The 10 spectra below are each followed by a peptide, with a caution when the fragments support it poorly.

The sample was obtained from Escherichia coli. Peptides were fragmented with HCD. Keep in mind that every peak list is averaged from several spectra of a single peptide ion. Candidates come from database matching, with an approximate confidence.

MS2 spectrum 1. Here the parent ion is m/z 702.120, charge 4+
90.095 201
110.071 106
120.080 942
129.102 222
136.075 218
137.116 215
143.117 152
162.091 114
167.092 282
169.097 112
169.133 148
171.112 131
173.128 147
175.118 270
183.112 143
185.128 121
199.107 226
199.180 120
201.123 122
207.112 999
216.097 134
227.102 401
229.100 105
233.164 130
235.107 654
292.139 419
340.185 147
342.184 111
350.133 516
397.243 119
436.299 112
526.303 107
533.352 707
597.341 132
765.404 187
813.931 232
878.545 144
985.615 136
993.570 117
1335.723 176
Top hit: SFDFILNTVAAPH(cam)NLDDFTTLLKR (85%)
Matched intensity: 58%
From protein: Aldehyde reductase YahK (yahK, P75691)
Residues: 237-260
Taxon: Escherichia coli
Fragment annotation:
mz,ion
110.071,imm(H)
120.080,imm(F)
143.117,internal VA-CO
169.097,internal AP
171.112,internal VA
173.128,internal TV-CO
175.118,y(1)
183.112,internal TV-H2O
201.123,internal TV
207.112,a(2)
216.097,internal NT
235.107,b(2)
292.139,internal PH(cam)
350.133,b(3)
765.404,y(12)++
813.931,y(13)++
878.545,y(7)
993.570,y(8)
1335.723,y(11)

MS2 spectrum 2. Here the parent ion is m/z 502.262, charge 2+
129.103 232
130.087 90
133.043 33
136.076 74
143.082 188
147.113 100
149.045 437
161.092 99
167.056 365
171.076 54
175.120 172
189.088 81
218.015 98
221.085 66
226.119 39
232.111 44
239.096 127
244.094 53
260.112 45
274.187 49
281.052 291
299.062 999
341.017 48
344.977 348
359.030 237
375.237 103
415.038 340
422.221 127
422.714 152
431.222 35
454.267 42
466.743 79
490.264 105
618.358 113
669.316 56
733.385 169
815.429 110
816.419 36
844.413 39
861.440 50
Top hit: AAQDKDVTR (99%)
Matched intensity: 22%
From protein: Penicillin-insensitive murein endopeptidase (mepA, P0C0T5)
Residues: 167-175
Taxon: Escherichia coli
Fragment annotation:
mz,ion
143.082,b(2)
175.120,y(1)
375.237,y(3)
422.221,y(7)-H2O++
422.714,y(7)-NH3++
431.222,y(7)++
466.743,y(8)++
490.264,y(4)
618.358,y(5)
733.385,y(6)
844.413,y(7)-NH3
861.440,y(7)

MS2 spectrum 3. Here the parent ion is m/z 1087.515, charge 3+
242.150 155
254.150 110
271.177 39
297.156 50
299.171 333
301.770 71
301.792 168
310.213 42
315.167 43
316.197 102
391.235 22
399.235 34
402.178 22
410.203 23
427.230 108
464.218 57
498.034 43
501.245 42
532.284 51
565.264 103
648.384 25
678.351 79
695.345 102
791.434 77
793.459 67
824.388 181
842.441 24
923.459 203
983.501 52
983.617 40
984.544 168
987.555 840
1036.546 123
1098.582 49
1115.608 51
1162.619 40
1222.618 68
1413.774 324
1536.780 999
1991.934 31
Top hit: T(ph)KQGMWLNADQQSRVSQWLVEYTQQR (60%); TKQGMWLNADQQSRVS(ph)QWLVEYTQQR (15%); TKQGMWLNADQQS(ph)RVSQWLVEYTQQR (10%)
From protein: Aerobic glycerol-3-phosphate dehydrogenase (glpD, P13035)
Residues: 471-496
Taxon: Escherichia coli
Fragment annotation for the first candidate:
mz,ion
297.156,internal VSQ-H2O
299.171,internal LNA
315.167,internal VSQ
399.235,internal WLV
402.178,internal SQW
501.245,internal VSQW
532.284,y(4)
695.345,y(5)
824.388,y(6)
923.459,y(7)
1036.546,y(8)
1222.618,y(9)
1536.780,y(12)

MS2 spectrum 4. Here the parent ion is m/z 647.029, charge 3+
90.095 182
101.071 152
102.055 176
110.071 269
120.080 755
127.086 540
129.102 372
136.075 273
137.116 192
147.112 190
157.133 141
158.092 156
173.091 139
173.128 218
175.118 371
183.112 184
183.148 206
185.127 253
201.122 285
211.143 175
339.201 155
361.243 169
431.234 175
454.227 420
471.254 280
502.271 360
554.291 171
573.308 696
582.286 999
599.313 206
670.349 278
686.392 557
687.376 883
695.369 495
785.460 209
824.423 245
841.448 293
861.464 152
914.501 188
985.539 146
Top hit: RAELEAK(carb)LAEVLAAANAR (99%)
Matched intensity: 41%
From protein: Large ribosomal subunit protein bL9 (rplI, P0A7R1)
Residues: 51-68
Taxon: Escherichia coli
Fragment annotation:
mz,ion
102.055,imm(E)
158.092,y(1)-NH3
175.118,y(1)
431.234,y(4)
502.271,y(5)
573.308,y(6)
582.286,b(5)-NH3
599.313,b(5)
670.349,b(6)
686.392,y(7)
785.460,y(8)
824.423,b(7)-NH3
841.448,b(7)
914.501,y(9)
985.539,y(10)

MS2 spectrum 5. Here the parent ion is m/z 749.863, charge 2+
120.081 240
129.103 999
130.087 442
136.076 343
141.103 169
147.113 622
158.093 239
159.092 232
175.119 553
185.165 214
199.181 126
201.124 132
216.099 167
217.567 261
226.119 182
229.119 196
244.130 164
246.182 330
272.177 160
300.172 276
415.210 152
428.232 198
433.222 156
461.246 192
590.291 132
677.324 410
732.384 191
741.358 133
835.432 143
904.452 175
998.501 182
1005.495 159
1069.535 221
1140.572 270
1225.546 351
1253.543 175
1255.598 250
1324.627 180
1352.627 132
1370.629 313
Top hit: KDDAAYYFASVVK, carrying a sodium ion in place of a proton (+21.982 Da) at an undetermined site (99%)
From protein: Cell division coordinator CpoB (cpoB, P45955)
Residues: 196-208
Taxon: Escherichia coli
Fragment annotation:
mz,ion
120.081,imm(F)
136.076,imm(Y)
226.119,b(2)-H2O
244.130,b(2)
741.358,precursor-NH3++
835.432,y(7)
998.501,y(8)
1069.535,y(9)
1140.572,y(10)
1255.598,y(11)
1352.627,y(12)-H2O
1370.629,y(12)

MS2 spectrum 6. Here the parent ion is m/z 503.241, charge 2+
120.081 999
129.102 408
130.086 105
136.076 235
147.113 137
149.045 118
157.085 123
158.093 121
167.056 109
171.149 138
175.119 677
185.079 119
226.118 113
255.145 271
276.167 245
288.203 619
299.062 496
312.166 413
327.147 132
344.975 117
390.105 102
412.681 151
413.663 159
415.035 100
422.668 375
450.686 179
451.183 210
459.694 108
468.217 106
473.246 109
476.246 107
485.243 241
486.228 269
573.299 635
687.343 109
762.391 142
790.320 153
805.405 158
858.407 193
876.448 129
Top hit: FGNNPAETR (99%)
Matched intensity: 33%
Fragment annotation:
mz,ion
120.081,imm(F)
158.093,y(1)-NH3
175.119,y(1)
276.167,y(2)
476.246,y(4)
573.299,y(5)
687.343,y(6)
858.407,y(8)

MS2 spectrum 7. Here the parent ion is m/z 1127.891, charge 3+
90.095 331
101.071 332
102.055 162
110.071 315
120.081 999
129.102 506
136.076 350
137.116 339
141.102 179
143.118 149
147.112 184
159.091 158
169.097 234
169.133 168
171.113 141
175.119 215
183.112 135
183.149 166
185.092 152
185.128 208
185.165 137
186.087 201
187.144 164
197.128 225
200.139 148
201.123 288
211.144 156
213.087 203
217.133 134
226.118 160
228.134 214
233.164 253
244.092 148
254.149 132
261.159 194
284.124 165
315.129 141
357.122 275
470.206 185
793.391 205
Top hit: C(cam)VNLLER(diox)PTE(diox)GSVLVDGQELTTLSESELTK (60%)
Fragment annotation:
mz,ion
101.071,imm(Q)
102.055,imm(E)
129.102,y(1)-H2O
147.112,y(1)
357.122,b(3)-NH3
470.206,b(4)-NH3
793.391,y(7)

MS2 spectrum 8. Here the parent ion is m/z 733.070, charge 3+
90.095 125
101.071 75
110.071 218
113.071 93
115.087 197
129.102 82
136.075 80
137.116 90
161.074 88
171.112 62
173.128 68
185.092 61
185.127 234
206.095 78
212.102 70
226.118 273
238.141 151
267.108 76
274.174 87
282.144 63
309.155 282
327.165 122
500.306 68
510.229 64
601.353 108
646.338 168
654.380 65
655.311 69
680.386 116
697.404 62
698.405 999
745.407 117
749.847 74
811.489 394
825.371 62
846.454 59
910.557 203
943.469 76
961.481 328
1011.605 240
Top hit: K(+8)HESGVVTDPQTVLPTTTLR(+10) (99%)
Matched intensity: 69%
From protein: Inosine-5'-monophosphate dehydrogenase (guaB, P0ADG7)
Residues: 88-107
Taxon: Escherichia coli
Fragment annotation:
mz,ion
101.071,imm(Q)
110.071,imm(H)
185.127,y(1)
226.118,internal PQ
267.108,internal HE
274.174,b(2)
309.155,internal PQT-H2O
327.165,internal PQT
500.306,y(4)
601.353,y(5)
646.338,b(6)
698.405,y(6)
745.407,b(7)
811.489,y(7)
846.454,b(8)
910.557,y(8)
943.469,b(9)-H2O
961.481,b(9)
1011.605,y(9)

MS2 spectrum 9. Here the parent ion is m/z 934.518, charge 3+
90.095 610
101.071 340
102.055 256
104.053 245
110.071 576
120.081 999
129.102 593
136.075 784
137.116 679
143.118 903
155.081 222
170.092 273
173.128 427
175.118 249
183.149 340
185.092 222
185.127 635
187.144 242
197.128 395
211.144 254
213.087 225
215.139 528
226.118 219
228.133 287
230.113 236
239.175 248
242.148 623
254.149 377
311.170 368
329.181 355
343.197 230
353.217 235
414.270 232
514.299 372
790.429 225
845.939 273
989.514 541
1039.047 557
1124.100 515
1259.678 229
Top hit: AVITGLGIVSSIGNNQQEVLASLR(+10)EGR(+10) (90%)
Matched intensity: 34%
From protein: 3-oxoacyl-[acyl-carrier-protein] synthase 1 (fabB, P0A953)
Residues: 4-30
Taxon: Escherichia coli
Fragment annotation:
mz,ion
101.071,imm(Q)
102.055,imm(E)
143.118,a(2)
185.127,y(1)
228.133,internal GLG
242.148,y(2)
329.181,internal TGLG
845.939,y(15)++
989.514,y(18)++
1039.047,y(19)++
1124.100,y(21)++
1259.678,y(24)++

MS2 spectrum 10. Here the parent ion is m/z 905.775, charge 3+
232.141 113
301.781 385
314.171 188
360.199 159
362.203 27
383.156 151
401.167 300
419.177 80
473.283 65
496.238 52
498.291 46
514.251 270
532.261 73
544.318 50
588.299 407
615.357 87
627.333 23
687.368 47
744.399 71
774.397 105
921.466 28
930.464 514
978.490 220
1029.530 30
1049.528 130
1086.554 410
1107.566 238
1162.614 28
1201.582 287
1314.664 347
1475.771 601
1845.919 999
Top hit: RVVINKDTT(ph)T(ph)IIDGVGEEAAIQGR (35%); RVVINKDT(ph)TT(ph)IIDGVGEEAAIQGR (30%); RVVINKDT(ph)T(ph)TIIDGVGEEAAIQGR (30%)
From protein: Chaperonin GroEL (groEL, P0A6F5)
Residues: 322-345
Taxon: Escherichia coli
Fragment annotation for the first candidate:
mz,ion
232.141,y(2)
360.199,y(3)
401.167,internal EEAA
473.283,y(4)
544.318,y(5)
615.357,y(6)
744.399,y(7)
930.464,y(9)
1029.530,y(10)
1086.554,y(11)
1201.582,y(12)
1314.664,y(13)